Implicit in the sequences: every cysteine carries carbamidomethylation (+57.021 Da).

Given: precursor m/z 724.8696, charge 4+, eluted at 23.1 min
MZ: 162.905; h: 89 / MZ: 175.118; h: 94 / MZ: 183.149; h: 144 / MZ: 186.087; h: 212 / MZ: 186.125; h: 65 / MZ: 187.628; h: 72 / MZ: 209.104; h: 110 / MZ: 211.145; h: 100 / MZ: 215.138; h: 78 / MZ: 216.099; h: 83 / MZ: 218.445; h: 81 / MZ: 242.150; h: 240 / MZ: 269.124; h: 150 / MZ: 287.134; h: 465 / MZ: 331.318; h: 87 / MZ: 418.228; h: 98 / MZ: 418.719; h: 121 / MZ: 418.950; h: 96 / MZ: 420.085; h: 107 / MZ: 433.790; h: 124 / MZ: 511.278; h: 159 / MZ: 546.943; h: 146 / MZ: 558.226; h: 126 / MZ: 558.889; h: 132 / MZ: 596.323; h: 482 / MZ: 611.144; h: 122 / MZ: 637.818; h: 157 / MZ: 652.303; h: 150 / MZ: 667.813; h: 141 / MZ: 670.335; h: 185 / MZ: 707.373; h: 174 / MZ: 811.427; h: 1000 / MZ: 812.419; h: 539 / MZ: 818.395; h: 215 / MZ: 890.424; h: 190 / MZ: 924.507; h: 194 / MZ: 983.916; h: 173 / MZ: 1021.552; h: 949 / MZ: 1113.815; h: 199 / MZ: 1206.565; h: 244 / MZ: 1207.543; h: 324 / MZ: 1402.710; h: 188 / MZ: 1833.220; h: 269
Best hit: ANTIAHTDINAHACVTGKPISQGGIHGR (0.90)
Molecular formula: C121H198N42O39S
Mass error: -1.0 ppm
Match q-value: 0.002
Ion assignments:
m/z 175.118: y1
m/z 183.149: int PI-28
m/z 186.087: b2
m/z 186.125: int GK
m/z 209.104: int AH
m/z 211.145: int PI
m/z 215.138: int TI
m/z 216.099: int NT
m/z 269.124: b3-18
m/z 287.134: b3
m/z 511.278: y10^2
m/z 596.323: y6
m/z 924.507: y9
m/z 1021.552: y10

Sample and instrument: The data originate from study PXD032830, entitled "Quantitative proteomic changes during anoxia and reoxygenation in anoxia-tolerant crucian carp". The study asks how the proteome of the anoxia-tolerant crucian carp responds to anoxia and reoxygenation. Brain, heart and liver from fish kept in normoxia, five days of anoxia, or five days of anoxia plus one day of reoxygenation (six fish per group) were analysed by label-free proteomics. The protease used was trypsin. Spectra were acquired on Q Exactive.